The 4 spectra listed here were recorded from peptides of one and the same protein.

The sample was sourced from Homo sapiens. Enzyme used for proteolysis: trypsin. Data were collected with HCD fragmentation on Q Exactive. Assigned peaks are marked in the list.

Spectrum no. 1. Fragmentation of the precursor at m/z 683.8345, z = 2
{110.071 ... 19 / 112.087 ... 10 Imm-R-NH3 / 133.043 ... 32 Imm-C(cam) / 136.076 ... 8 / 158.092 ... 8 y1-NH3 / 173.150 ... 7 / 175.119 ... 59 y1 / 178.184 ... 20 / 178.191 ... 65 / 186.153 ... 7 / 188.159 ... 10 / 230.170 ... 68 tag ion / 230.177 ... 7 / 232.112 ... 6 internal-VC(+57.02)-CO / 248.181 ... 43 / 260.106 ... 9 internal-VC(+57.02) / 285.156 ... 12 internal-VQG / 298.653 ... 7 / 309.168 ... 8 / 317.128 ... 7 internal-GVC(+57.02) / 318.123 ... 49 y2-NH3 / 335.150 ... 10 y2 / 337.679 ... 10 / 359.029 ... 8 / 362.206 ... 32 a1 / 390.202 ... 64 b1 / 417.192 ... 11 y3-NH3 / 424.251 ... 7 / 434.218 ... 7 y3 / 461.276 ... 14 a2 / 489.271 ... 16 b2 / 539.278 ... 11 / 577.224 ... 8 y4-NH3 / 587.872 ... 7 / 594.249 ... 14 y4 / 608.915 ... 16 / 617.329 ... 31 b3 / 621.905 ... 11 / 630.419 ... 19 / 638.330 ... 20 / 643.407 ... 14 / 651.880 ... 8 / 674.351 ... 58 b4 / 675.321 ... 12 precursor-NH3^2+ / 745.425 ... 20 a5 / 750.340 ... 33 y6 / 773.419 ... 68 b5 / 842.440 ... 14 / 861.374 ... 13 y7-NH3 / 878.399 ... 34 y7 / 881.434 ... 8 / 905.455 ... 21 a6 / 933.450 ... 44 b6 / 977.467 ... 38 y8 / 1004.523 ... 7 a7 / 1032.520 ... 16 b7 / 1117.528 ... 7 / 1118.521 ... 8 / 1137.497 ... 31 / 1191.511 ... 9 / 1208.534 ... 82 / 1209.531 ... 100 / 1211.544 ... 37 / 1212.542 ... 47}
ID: (+229.16)-C(+57.02)VQGVC(+57.02)VC(+57.02)R
P(correct): 99%
Other contenders: -

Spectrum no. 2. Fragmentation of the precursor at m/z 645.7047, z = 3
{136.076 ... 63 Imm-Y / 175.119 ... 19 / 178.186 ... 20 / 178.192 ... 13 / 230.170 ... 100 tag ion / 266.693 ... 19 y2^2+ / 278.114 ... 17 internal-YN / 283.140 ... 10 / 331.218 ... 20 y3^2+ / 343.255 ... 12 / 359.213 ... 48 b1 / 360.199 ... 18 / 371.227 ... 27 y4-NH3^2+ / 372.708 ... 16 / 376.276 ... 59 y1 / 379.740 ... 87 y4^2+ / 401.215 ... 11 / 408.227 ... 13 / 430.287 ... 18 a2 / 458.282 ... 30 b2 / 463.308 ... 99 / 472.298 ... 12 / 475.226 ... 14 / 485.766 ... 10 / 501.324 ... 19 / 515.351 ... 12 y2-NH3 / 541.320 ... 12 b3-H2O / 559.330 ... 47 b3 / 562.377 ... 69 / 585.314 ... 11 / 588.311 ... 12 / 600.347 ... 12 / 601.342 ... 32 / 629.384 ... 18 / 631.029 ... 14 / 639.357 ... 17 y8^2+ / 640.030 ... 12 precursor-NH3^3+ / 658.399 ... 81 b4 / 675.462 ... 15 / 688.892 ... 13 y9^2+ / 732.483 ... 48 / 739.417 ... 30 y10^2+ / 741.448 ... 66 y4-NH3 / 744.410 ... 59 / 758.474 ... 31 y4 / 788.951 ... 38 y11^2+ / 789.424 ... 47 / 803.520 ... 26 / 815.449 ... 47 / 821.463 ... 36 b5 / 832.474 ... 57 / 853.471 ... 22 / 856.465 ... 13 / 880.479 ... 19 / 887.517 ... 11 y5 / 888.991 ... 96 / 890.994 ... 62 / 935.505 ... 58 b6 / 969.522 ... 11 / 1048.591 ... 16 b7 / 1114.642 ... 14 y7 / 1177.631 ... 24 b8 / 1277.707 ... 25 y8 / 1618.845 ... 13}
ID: (+229.16)-EVTVYNLEPERK(+229.16)
P(correct): 99%
Other contenders: -

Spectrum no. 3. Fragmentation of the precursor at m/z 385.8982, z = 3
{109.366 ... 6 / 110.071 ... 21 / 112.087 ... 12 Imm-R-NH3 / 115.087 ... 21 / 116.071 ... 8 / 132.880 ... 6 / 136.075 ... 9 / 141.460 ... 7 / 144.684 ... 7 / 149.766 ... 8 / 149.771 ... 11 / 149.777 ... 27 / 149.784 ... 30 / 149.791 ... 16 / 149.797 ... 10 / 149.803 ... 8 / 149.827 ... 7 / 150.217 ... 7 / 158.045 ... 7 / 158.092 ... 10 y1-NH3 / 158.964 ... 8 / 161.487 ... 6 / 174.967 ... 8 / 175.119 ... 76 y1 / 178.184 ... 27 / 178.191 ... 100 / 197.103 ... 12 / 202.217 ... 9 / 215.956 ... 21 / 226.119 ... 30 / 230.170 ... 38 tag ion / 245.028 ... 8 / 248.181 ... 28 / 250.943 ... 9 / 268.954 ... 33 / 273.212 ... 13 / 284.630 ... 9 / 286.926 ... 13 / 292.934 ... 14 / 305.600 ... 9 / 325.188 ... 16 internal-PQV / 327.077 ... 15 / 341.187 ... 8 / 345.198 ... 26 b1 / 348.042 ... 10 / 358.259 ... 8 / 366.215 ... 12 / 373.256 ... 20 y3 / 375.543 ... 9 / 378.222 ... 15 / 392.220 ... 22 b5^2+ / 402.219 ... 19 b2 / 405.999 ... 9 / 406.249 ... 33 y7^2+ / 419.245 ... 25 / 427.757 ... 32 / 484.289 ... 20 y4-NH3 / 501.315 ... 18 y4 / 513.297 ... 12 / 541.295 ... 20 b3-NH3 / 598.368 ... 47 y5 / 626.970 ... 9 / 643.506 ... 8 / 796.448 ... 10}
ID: (+229.16)-DGRPQVVR
P(correct): 99%
Other contenders: -

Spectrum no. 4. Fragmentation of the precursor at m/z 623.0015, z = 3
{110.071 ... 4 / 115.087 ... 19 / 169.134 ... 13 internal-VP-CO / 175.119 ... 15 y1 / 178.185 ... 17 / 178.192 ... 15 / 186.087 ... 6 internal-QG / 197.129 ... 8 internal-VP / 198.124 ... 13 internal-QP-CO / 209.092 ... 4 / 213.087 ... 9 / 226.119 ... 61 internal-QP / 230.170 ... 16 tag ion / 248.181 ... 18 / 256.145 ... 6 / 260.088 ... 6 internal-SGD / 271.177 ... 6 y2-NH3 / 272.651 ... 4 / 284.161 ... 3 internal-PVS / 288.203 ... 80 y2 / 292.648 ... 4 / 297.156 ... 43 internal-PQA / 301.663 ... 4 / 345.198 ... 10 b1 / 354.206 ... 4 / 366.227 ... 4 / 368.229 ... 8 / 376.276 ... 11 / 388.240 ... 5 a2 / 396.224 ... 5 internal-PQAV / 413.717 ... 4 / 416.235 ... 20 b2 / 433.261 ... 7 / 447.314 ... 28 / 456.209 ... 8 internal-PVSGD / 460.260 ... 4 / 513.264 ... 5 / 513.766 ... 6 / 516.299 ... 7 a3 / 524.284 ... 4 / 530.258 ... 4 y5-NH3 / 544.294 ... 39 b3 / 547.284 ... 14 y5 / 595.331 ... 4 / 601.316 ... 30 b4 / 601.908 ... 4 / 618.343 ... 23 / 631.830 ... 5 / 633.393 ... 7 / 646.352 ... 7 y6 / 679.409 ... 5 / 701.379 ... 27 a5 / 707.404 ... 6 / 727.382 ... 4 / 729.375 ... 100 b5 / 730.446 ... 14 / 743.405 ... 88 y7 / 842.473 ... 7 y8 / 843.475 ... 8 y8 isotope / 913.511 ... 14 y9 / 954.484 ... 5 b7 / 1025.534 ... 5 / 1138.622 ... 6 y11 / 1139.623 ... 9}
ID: (+229.16)-DAQGQPQAVPVSGDLR
P(correct): 99%
Other contenders: -

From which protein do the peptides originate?
Tenascin-X (TNXB, P22105).